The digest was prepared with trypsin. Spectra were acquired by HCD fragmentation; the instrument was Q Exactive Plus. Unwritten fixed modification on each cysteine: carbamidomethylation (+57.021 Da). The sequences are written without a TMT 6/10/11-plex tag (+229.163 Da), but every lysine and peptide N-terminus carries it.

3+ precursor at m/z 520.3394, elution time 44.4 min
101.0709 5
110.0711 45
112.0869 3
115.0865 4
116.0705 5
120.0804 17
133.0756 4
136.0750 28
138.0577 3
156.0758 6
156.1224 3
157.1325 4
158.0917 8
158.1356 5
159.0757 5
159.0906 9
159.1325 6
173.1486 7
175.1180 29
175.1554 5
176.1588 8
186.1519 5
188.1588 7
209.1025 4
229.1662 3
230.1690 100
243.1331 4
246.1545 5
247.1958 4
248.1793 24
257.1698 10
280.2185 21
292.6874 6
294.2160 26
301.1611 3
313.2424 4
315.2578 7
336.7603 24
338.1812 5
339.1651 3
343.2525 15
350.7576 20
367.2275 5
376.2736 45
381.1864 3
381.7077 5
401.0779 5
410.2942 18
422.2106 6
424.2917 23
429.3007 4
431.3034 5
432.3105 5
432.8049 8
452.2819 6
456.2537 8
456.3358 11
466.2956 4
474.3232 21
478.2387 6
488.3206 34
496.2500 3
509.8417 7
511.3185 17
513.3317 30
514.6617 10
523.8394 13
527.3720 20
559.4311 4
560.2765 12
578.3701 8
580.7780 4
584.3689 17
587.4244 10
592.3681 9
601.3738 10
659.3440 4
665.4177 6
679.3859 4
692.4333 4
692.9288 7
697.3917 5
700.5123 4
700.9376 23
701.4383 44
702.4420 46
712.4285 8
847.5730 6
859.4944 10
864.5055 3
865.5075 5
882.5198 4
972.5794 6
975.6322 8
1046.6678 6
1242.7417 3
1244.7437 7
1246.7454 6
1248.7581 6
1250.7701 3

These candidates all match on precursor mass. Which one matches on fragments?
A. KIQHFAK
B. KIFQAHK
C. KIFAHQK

B = KIFQAHK. Matches among the b and y ions: 8 for A, 19 for B and 11 for C.

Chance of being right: 99%
Marked peaks:
101.0709: imm Q
110.0711: imm H
120.0804: imm F
230.1690: tag ion
257.1698: y2²⁺
292.6874: y3²⁺
294.2160: b1²⁺
350.7576: b2²⁺
376.2736: y1
424.2917: b3²⁺
488.3206: b4²⁺
513.3317: y2
514.6617: precursor-NH3³⁺
523.8394: b5²⁺
559.4311: a1
584.3689: y3
587.4244: b1
592.3681: b6²⁺
700.5123: b2
712.4285: y4
847.5730: b3
859.4944: y5
972.5794: y6
975.6322: b4
1046.6678: b5